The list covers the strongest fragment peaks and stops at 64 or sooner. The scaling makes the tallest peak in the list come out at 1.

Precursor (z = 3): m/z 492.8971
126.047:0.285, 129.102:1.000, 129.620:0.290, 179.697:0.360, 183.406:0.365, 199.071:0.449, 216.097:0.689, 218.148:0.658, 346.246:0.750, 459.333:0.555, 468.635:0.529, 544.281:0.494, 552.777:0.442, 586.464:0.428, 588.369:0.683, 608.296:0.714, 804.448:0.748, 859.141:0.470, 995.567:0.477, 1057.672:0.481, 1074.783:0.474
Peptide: NEEEGNSEEIKAK 99%
Chemical formula: C59H97N17O27
Error: -3.1 ppm
Matched intensity: 55%
Protein: CAAX prenyl protease 1 homolog (ZMPSTE24, O75844)
Protein positions: 304-316
Order taken from the database: N1-E3, E4-N6, S7-E8, A12-K13
Peaks accounted for:
  129.10 y(1)-H2O
  216.10 a(2)
  218.15 y(2)
  346.25 y(3)
  459.33 y(4)
  552.78 y(10)(2+)
  588.37 y(5)
  608.30 y(11)-H2O(2+)
  804.45 y(7)

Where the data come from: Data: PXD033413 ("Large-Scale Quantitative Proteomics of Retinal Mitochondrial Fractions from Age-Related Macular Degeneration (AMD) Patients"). This sample is of Homo sapiens origin. Label-free quantitative proteomics of organelle (mitochondria)-enriched fractions of retinal pigment epithelium from human donor eyes, comparing donors without AMD (Minnesota Grading System stage 1) with donors with early AMD (stage 2). The aim is to find dysregulation of the RPE mitochondrial proteome during the transition from healthy aging to early AMD. Sample conditions: material: retinal pigment epithelium, organelle-enriched fraction; clinical group: early AMD (Minnesota Grading System stage 2). Enzyme used for proteolysis: trypsin. Tandem mass spectra were obtained on Orbitrap Fusion Lumos.